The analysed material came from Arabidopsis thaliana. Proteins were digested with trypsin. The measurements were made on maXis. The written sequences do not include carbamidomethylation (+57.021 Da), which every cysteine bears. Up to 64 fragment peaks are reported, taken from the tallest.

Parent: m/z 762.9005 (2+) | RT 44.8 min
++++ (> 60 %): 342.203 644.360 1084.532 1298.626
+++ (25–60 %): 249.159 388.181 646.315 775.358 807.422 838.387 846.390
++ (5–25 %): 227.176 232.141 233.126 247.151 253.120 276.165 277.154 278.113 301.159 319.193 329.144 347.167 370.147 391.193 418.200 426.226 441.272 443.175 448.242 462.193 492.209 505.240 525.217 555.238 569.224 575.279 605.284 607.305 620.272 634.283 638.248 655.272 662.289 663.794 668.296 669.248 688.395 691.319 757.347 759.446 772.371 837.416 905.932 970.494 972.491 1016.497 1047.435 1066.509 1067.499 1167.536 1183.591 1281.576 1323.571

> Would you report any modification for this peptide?
Negative.

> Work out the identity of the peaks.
[(319.193, "y3"), (448.242, "y4"), (644.360, "y6"), (807.422, "y7"), (970.494, "y8"), (1084.532, "y9"), (1183.591, "y10"), (1298.626, "y11"), (227.176, "b2"), (342.203, "b3"), (441.272, "b4"), (1066.509, "y9-H2O"), (1067.499, "y9-NH3"), (278.113, "internal NY"), (329.144, "internal DVN"), (492.209, "internal DVNY")]

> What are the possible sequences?
IIDVNYYPVETAK
Confidence: 99%
Close rivals: none
Likely co-fragmented peptide: SGPDTEVFWNDTR/2 at m/z 762.34, with y2 276.165, y3 391.193, y4 505.240, y5 691.319, y6 838.387, y9 1167.536